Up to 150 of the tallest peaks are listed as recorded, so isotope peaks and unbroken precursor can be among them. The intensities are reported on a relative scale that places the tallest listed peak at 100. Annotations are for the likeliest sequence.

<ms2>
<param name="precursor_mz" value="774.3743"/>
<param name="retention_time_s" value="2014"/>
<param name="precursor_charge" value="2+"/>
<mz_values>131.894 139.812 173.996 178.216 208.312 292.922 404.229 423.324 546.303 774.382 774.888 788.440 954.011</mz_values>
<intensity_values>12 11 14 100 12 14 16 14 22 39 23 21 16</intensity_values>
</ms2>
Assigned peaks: 404.23 = y4, 546.30 = y6, 788.44 = y7
Proposed peptide: LSSDQNDK[+114.0429]AASAAR
Estimated confidence: about even
Neutral mass: 1546.734 Da

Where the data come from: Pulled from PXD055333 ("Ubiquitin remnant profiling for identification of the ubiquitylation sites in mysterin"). The sample is from Homo sapiens. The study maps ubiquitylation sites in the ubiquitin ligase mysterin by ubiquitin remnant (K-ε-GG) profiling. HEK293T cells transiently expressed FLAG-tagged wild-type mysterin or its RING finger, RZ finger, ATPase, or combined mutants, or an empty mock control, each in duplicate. Conditions of this sample: strain: HEK293T; material: cells; genotype: mysterin ATPase mutant (K2426A/K2775A) overexpression; extract: K-ε-GG ubiquitin remnant peptide enrichment. The digesting enzyme was trypsin. Precursors were fragmented using HCD; instrument: Orbitrap Fusion Lumos.